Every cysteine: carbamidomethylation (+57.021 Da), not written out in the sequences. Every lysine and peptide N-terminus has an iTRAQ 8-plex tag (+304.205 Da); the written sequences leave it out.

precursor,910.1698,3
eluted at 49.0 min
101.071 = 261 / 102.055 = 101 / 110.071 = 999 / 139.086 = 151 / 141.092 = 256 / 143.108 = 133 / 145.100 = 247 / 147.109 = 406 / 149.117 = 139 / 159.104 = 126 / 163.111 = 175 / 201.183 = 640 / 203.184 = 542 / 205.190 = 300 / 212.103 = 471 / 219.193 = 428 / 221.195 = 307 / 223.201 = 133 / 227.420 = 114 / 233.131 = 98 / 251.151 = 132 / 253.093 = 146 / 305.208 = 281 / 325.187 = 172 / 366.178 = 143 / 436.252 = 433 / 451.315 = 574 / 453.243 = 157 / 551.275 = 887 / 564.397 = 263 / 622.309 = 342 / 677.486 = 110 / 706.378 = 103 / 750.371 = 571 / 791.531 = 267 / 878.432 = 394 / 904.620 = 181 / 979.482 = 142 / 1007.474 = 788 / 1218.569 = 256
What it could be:
- MDAQQEPNIQLDHLNLLK | 0.99
Theoretical neutral mass: 2727.4839 Da
Bonds covered: 12 of 17
Neutral mass: 2727.488 Da
Interpreted peaks: y1 (451.315); y2 (564.397); y3 (677.486); y4 (791.531); y5 (904.620); b1 (436.252); b2 (551.275); b3 (622.309); b4 (750.371); b5 (878.432); b6 (1007.474); b8 (1218.569); a6 (979.482); internal PN (212.103); internal HL (251.151); internal DH (253.093); internal PNI (325.187); internal LDH (366.178); internal PNIQ (453.243); Q immonium (101.071); E immonium (102.055); H immonium (110.071)

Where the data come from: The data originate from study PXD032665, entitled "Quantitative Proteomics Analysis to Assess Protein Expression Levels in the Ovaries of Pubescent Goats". Source species: Capra hircus. Cleavage enzyme: trypsin. The mass spectrometer used for acquisition was Q Exactive HF.